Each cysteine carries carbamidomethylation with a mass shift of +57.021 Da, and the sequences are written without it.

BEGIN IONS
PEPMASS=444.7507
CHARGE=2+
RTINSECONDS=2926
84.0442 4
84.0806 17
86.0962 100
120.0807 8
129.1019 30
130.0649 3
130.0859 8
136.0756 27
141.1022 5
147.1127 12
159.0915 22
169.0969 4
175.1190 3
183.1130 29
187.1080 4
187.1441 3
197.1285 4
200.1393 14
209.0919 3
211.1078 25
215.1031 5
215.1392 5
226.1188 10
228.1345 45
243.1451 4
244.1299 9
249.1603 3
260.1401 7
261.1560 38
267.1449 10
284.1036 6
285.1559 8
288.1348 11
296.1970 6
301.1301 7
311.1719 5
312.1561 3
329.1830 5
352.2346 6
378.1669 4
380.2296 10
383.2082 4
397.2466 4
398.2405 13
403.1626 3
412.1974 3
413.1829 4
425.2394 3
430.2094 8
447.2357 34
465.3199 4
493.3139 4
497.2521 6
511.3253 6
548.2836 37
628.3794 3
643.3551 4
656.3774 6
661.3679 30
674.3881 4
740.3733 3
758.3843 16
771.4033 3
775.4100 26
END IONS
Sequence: LNLTWNK
Probability correct: 99%
Modifications: none
Monoisotopic mass: 887.4865 Da
Error: +0.4 ppm
Intensity explained: 69%
Bond coverage: 6 of 6
Organism: Pisum sativum
Precursor neutral mass: 887.487 Da
Fragment annotation:
mz,ion
84.0806,immonium K-17
86.0962,immonium L/I
129.1019,y1-18
130.0859,y1-17
147.1127,y1
159.0915,immonium W
187.1441,int. LT-28
197.1285,int. LT-18
200.1393,a2
211.1078,b2-17
215.1392,int. LT
228.1345,b2
243.1451,y2-18
244.1299,y2-17
260.1401,int. TW-28
261.1560,y2
288.1348,int. TW
301.1301,int. WN
311.1719,int. NLT-18
329.1830,int. NLT
425.2394,b4-17
430.2094,y3-17
447.2357,y3
548.2836,y4
643.3551,y5-18
661.3679,y5
758.3843,y6-17
775.4100,y6

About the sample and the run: The biological material was derived from Lathyrus oleraceus. Sample conditions: material: chloroplast membrane fraction; extract: sucrose gradient membrane fraction, in-gel tryptic digest. Enzyme: trypsin. The instrument in this experiment was Orbitrap Eclipse.